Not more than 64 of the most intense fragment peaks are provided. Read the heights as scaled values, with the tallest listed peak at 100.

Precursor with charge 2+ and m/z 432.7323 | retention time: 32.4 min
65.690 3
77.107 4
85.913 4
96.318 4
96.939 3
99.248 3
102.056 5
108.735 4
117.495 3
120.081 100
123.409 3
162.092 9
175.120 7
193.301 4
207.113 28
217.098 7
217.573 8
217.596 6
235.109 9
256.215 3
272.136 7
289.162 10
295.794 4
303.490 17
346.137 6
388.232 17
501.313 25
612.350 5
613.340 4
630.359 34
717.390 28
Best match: FSELVNR
Certainty: firm, 99%
Modified residues: none | Theoretical neutral mass: 863.4501 Da | Bond coverage: 6 of 6 | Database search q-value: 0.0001 | Precursor neutral mass: 863.450 Da | Order not shown by the fragments: none
Fragment assignments:
102.056,imm E
120.081,imm F
175.120,y1
207.113,a2
217.098,b2-H2O
235.109,b2
272.136,y2-NH3
289.162,y2
346.137,b3-H2O
388.232,y3
501.313,y4
612.350,y5-H2O
630.359,y5
717.390,y6

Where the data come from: Organism of origin: Drosophila melanogaster. The sample: material: cultured cells; medium: Schneider's Drosophila medium; time: 48 h. Proteins were digested with trypsin. Mass spectrometer: Q Exactive HF. Fragmentation method: HCD.